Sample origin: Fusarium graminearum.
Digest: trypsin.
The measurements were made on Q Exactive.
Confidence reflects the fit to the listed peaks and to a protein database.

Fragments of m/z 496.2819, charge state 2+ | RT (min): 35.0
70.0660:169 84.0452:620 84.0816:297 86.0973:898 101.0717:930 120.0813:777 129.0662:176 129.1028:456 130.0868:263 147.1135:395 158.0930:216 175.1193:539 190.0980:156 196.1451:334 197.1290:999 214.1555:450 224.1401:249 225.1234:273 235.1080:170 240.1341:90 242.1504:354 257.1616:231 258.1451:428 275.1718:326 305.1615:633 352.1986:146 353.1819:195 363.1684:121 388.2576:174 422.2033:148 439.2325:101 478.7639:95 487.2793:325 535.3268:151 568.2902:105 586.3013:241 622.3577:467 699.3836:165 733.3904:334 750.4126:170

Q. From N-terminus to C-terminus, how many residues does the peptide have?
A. A total of 8 residues.

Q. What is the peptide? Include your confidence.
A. QLQSFLQK (99%)

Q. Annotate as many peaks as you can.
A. Imm-Q-NH3 (84.0452), Imm-K-NH3 (84.0816), Imm-L/I (86.0973), a1 (101.0717), Imm-F (120.0813), y1-H2O (129.1028), y1-NH3 (130.0868), y1 (147.1135), a2 (214.1555), b2-H2O (224.1401), b2-NH3 (225.1234), internal-SF (235.1080), b2 (242.1504), y2-H2O (257.1616), y2-NH3 (258.1451), y2 (275.1718), b3-H2O (352.1986), b3-NH3 (353.1819), internal-QSF (363.1684), y3 (388.2576), b4-H2O (439.2325), prec-H2O(2+) (487.2793), y4 (535.3268), b5-H2O (586.3013), y5 (622.3577), b6-H2O (699.3836), y6-NH3 (733.3904), y6 (750.4126)

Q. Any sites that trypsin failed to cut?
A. The peptide contains none.